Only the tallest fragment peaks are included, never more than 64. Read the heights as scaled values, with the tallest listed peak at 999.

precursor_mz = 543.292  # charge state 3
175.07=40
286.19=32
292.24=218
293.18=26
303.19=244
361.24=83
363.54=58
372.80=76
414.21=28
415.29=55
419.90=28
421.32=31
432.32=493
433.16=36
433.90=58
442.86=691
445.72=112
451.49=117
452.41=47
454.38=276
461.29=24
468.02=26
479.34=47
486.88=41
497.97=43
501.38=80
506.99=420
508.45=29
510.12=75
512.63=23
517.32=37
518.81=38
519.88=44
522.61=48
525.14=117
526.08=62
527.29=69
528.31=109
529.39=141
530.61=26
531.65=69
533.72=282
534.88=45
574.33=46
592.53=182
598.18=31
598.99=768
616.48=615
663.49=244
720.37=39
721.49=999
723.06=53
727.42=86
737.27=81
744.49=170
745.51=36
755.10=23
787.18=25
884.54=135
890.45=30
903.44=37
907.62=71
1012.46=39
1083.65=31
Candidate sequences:
* [+304.2071]-SSLEYQALEQR: high, 99%
Modified residues: a TMTpro tag on the N-terminus; Formula: C64[13C]7H115N17[15N]2O24; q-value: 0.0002; Taxon: Mus musculus; Measured neutral mass: 1626.854 Da; Residues whose order the peaks leave open: S1-S2, Q10-R11
Ion assignments: 286.19 is y2-NH3; 303.19 is y2; 361.24 is b4++; 372.80 is y6++; 415.29 is y3-NH3; 432.32 is y3; 433.16 is y3 13C; 442.86 is b5++; 451.49 is a2; 454.38 is y7++; 479.34 is b2; 506.99 is b6++; 518.81 is y8++; 528.31 is y4-NH3; 592.53 is b3; 598.99 is b8++; 616.48 is y5; 663.49 is b9++; 721.49 is b4; 727.42 is b10++ or y6-NH3; 744.49 is y6; 745.51 is y6 13C; 884.54 is b5; 907.62 is y7; 1083.65 is b7

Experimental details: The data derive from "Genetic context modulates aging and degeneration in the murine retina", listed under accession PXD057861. Origin (species): Mus musculus. Sample conditions: material: retina; mixed conditions: nine mouse strains at 4, 12 and 18 months, both sexes, plus pooled carrier channel. The peptides result from digestion with trypsin. The peptide ions were fragmented by CID; the mass spectrometer was Orbitrap Eclipse. Low-resolution MS/MS; allow 0.5 m/z on fragment masses.